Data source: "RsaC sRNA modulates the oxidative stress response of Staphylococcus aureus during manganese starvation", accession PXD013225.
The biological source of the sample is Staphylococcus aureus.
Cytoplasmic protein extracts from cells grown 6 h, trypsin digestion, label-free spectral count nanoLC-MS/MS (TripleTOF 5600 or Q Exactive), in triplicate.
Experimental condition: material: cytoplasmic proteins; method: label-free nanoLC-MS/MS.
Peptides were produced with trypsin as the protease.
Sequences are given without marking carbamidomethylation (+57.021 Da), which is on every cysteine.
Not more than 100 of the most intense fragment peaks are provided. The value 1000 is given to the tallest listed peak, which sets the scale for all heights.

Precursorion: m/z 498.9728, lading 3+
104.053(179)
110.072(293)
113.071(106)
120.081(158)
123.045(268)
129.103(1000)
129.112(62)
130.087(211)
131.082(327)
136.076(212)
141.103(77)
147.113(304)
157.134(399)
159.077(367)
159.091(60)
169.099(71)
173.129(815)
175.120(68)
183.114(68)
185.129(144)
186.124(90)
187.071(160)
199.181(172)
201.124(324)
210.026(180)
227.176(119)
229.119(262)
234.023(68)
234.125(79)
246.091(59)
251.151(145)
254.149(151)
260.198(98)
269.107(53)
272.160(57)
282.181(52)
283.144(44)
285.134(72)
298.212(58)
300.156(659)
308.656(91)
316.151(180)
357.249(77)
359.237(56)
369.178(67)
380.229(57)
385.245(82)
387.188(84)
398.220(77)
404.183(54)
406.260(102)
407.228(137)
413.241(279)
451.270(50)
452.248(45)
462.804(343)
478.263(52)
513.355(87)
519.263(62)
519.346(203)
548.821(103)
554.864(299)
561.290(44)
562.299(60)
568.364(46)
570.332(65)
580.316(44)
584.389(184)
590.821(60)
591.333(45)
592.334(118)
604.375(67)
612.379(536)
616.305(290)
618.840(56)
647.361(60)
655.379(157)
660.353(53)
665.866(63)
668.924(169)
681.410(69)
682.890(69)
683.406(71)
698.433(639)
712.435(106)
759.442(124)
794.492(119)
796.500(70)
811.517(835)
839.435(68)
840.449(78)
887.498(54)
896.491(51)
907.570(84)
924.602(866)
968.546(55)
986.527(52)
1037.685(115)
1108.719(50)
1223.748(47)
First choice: ASLDAILLNARPIK (99%)
Chemical formula: C67H119N19O19; Precursor error: +2.4 ppm; Cleavages seen: 13 of 13; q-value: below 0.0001; Neutral mass: 1493.897 Da
Peak assignments:
147.11: y1
260.20: y2
357.25: y3
513.36: y4
584.39: y5
698.43: y6
811.52: y7
406.26: y7++
924.60: y8
462.80: y8++
1037.69: y9
519.35: y9++
1108.72: y10
554.86: y10++
1223.75: y11
612.38: y11++
668.92: y12++
712.44: y13++
159.08: b2
272.16: b3
387.19: b4
129.10: y1-H2O
130.09: y1-NH3
681.41: y6-NH3
794.49: y7-NH3
907.57: y8-NH3
254.15: b3-H2O
369.18: b4-H2O
131.08: a2
157.13: int(AI-CO)
173.13: int(SL-CO)
183.11: int(SL-H2O)
185.13: int(AI)
187.07: int(DA)
199.18: int(IL-CO)
201.12: int(SL)
227.18: int(IL)
229.12: int(LD)
298.21: int(AIL)
300.16: int(LDA)
316.15: int(SLD)
413.24: int(LDAI)
129.11: immonium R